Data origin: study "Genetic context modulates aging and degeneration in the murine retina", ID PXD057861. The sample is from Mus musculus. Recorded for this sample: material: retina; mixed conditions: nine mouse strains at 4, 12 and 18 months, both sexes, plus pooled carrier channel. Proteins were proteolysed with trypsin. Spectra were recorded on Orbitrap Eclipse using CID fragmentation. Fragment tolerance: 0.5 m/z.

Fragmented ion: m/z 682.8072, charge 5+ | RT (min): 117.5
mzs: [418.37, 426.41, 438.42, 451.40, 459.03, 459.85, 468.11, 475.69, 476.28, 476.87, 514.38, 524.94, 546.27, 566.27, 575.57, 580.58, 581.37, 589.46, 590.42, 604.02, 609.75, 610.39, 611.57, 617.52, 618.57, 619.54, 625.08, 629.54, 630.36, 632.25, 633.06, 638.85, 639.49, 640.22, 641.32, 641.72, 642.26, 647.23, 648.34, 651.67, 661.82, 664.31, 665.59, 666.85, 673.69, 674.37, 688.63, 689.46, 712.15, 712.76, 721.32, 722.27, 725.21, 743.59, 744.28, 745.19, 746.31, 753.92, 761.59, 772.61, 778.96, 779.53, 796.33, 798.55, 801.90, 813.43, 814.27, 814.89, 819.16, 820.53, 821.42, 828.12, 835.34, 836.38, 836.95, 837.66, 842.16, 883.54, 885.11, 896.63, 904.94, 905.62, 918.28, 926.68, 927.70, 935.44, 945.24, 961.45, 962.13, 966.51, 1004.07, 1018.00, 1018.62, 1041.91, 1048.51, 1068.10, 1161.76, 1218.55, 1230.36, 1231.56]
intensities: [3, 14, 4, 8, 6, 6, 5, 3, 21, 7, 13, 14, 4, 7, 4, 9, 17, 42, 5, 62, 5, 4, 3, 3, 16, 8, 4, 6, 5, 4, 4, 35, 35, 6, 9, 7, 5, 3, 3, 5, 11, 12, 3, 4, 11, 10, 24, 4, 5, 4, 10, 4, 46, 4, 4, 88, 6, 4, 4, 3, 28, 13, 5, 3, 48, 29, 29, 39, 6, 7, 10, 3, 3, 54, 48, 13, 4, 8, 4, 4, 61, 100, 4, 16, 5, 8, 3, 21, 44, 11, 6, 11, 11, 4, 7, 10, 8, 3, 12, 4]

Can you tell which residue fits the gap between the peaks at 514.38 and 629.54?
Gap 115.16: aspartate (D), residue mass 115.03.

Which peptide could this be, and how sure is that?
(+304.21)-LTK(+304.21)PEVVIIHDAVRPFVEEDILLR
Match confidence: secure

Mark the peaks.
514.38 [y4] | 629.54 [y5] | 743.59 [y12^2] | 778.96 [y13^2] | 836.38 [y14^2] | 904.94 [y15^2] | 604.02 [y15^3] | 961.45 [y16^2] | 1018.00 [y17^2] | 1068.10 [y18^2] | 1230.36 [y21^2] | 418.37 [b1] | 476.28 [b3^2] | 524.94 [b4^2] | 589.46 [b5^2] | 638.85 [b6^2] | 688.63 [b7^2] | 801.90 [b9^2] | 966.51 [b20^3] | 745.19 [b8^2 or y19^3]

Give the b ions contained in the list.
b1, b3, b4, b5, b6, b7, b9 and b20.

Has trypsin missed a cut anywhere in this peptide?
Zero missed sites.

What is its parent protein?
D-ribitol-5-phosphate cytidylyltransferase (Crppa, Q5RJG7), residues 144 to 167.

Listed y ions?
y4, y5, y12, y13, y14, y15, y16, y17, y18 and y21.